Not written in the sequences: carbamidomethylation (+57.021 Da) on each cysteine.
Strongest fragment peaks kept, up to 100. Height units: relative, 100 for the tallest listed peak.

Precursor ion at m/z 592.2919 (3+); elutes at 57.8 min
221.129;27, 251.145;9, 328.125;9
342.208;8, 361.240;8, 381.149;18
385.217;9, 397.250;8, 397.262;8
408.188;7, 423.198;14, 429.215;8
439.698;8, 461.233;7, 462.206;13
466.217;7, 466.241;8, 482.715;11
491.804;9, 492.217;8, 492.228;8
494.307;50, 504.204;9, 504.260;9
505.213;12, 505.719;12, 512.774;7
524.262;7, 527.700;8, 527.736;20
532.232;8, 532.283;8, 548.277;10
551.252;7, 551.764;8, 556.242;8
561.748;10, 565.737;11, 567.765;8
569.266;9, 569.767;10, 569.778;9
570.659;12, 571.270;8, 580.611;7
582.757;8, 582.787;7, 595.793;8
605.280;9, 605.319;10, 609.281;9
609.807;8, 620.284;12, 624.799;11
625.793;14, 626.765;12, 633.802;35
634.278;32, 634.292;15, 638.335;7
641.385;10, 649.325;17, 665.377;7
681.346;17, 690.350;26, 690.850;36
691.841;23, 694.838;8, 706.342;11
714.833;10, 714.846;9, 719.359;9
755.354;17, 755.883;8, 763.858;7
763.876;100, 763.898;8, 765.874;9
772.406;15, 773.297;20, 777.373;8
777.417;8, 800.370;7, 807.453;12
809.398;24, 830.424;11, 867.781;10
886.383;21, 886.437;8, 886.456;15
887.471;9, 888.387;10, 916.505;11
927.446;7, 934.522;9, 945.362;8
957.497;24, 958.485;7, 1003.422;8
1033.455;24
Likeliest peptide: TFFIGDHANMFPHLK
Conf.: 0.99
Other possibilities: none
Modifications: none
Theoretical neutral mass: 1773.8661 Da
Precursor error: -6.9 ppm
Intensity explained: 34%
Backbone bonds with an ion: 9 of 14
Species: Homo sapiens
Peptide ends: one end was not made by the enzyme
Labelled peaks: a2 at 221.129 | int. GDHA at 381.149 | y3 at 397.250 | int. IGDH at 423.198 | y4 at 494.307 | b5-H2O at 548.277 | b10++ at 567.765 | y11-H2O++ at 624.799 | y11++ at 633.802 | y5 at 641.385 | y12-H2O++ at 681.346 | y12++ at 690.350 | y12++ iso1 at 690.850 | y13++ at 763.876 | y6 at 772.406 | b7-H2O at 800.370 | y7 at 886.456 | y8 at 957.497

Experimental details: Species: Homo sapiens. Sample details: material: esophagogastric junction tissue. Cleaved with trypsin. Instrument used: autoflex.